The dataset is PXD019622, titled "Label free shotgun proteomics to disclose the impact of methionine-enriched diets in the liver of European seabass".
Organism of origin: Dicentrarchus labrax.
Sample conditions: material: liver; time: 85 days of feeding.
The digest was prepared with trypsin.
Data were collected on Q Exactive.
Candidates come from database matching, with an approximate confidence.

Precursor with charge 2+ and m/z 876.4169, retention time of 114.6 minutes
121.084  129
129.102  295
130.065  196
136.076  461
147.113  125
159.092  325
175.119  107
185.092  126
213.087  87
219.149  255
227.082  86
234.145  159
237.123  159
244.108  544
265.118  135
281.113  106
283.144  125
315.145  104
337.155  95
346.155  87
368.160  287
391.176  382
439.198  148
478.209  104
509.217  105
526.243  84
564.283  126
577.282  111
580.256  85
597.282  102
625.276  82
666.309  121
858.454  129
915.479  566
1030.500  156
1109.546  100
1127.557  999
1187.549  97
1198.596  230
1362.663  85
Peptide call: WGFYAPDGPALDEVSK (99%)
Modified residues: none
Elemental formula: C82H114N18O25
Calculated monoisotopic mass: 1750.8203 Da
Error: -0.6 ppm
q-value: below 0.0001
Organism: Dicentrarchus labrax
Annotated peaks:
129.102: y1-H2O
136.076: Imm-Y
147.113: y1
159.092: Imm-W
185.092: int(PD-CO)
213.087: int(PD)
234.145: y2
244.108: b2
368.160: int(GFY)
391.176: b3
439.198: int(GFYA)
564.283: y11++
577.282: y5
597.282: a5
625.276: b5
858.454: y8
915.479: y9
1030.500: y10
1109.546: y11-H2O
1127.557: y11
1198.596: y12